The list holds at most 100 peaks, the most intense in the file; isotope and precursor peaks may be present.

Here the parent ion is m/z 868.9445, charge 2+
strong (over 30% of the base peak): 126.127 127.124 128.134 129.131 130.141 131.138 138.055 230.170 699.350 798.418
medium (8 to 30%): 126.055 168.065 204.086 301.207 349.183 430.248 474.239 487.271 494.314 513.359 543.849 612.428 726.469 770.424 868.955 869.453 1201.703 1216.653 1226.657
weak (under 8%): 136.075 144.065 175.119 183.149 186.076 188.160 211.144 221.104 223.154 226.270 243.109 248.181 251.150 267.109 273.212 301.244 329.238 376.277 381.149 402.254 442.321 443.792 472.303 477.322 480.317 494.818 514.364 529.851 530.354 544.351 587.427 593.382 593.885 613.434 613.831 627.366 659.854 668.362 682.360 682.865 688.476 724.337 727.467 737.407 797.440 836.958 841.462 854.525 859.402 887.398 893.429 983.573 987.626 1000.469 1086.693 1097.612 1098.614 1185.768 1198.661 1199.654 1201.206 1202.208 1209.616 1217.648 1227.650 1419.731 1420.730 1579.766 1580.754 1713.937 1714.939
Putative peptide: [TMT6plex]-EDYSYIMETK[TMT6plex]
Estimated confidence: highly likely, 90%
Also possible: nothing close
PTMs: a TMT 6/10/11-plex tag on the N-terminus and a TMT 6/10/11-plex tag on K10 | Calculated monoisotopic mass: 1735.8744 Da | Share of listed intensity explained: 30% | Bonds covered: 6 of 9 | Species: Homo sapiens
Peaks accounted for: 130.141 = reporter, 128.134 = reporter, 126.127 = reporter, 127.124 = reporter, 230.170 = tag ion, 129.131 = reporter, 131.138 = reporter, 474.239 = b2+, 887.398 = b5+, 376.277 = y1+, 724.337 = b4+, 737.407 = y4+, 477.322 = y2+, 859.402 = a5+, 136.075 = imm. Y

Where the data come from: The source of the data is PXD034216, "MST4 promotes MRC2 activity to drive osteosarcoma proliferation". Organism(s): Homo sapiens. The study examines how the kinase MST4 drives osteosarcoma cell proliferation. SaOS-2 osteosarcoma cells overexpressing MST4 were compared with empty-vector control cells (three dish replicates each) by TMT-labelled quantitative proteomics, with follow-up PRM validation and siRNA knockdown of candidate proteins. Sample details: strain: SaOS-2; material: osteosarcoma cells; tmt mix: MST4 overexpression and empty vector control, three replicates each. Protein cleavage by trypsin. These are HCD spectra acquired on Orbitrap Fusion.